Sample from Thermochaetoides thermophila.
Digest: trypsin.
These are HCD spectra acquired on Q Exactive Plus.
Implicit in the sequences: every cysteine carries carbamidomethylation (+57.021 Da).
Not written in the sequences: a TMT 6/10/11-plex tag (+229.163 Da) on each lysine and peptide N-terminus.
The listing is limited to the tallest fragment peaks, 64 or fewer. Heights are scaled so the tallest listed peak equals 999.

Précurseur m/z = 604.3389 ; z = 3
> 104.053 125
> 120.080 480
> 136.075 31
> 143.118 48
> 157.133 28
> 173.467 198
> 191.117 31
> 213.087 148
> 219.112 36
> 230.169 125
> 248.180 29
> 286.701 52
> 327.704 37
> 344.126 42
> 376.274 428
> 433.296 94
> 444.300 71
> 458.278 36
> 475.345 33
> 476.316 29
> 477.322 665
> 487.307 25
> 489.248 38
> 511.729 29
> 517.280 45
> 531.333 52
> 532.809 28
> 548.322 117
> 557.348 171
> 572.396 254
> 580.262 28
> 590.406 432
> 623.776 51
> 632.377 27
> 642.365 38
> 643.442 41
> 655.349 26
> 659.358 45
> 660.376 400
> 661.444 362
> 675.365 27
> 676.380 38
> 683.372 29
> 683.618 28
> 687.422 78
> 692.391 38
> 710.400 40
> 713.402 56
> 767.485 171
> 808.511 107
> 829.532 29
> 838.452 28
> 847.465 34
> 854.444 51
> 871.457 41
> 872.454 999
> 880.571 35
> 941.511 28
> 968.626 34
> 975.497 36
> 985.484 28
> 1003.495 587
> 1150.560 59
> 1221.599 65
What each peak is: 376.274: y1 +K, 477.322: y2 +T, 590.406: y3 +L, 661.444: y4 +A, 808.511: y5 +F, 444.300: b2 +TI, 531.333: b3 +S, 660.376: b4 +E, 872.454: b6 +PD, 1003.495: b7 +M, 1150.560: b8 +F, 1221.599: b9 +A, 572.396: y3-18, 286.701: y3-18(2+), 642.365: b4-18, 854.444: b6-18, 985.484: b7-18, 632.377: a4, 975.497: a7, 191.117: int(FA-28), 213.087: int(PD), 219.112: int(FA), 344.126: int(PDM), 104.053: imm. M, 120.080: imm. F, 230.169: whole tag
Peptide call: TISEPDMFALTK
How sure: 0.99
Molecular formula: C76[13C]8H137N15[15N]2O24S
Monoisotopic mass: 1809.9952 Da
Precursor mass error: -0.2 ppm
Cleavages seen: 9 of 11
Protein match: Uncharacterized protein (CTHT_0017830, G0S2N1)
Position in protein: 420-431
Organism: Chaetomium thermophilum
Residues whose order the peaks leave open: T1-I2, P5-D6